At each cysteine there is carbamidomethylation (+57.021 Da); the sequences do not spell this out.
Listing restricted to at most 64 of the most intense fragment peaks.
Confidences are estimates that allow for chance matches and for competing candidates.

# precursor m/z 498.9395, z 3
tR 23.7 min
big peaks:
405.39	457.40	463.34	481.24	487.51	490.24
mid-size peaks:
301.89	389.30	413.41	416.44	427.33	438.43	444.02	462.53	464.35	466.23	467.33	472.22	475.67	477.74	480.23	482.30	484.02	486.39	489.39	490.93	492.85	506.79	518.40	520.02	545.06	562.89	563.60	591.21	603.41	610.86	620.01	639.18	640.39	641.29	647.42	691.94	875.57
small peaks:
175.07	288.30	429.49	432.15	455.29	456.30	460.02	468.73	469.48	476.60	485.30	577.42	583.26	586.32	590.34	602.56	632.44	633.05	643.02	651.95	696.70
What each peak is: 175.07 -> y1 +R, 288.30 -> y2 +L, 389.30 -> y3 +T, 518.40 -> y4 +E, 647.42 -> y5 +E, 875.57 -> y8 +GGN, 438.43 -> y8^2, 506.79 -> y9^2 +H, 620.01 -> y11^2 +LI, 489.39 -> b9^2, 466.23 -> b4-NH3, 603.41 -> b5-NH3, 480.23 -> b9-H2O^2
Leading candidate: QKLIHGGNEETLR
Estimated probability: 0.99
Calculated mass: 1493.7950 Da
Precursor error: +1.1 ppm
Intensity explained: 16%
Bonds covered: 8 of 12
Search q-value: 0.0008
Protein: Carnitine O-palmitoyltransferase 2, mitochondrial (Cpt2, P52825)
Residues: 304-316
Organism: Mus musculus
Precursor neutral mass: 1493.797 Da
Stretches of unproven order: Q1-K2, G6-N8

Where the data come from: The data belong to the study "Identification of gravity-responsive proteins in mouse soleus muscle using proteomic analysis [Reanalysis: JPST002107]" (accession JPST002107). Sample source (organism): Mus musculus. Proteomic study of mouse soleus muscle under altered gravity (spaceflight, hypergravity and hindlimb unloading) to find gravity-responsive proteins linked to muscle and bone loss. Muscles from male C57BL/6J mice were analysed against matched controls, and soluble and insoluble protein fractions appear to have been measured separately. The proteins underwent trypsin digestion. MS instrument: LTQ Orbitrap Elite | fragmentation: CID. Fragment tolerance: 0.5 m/z.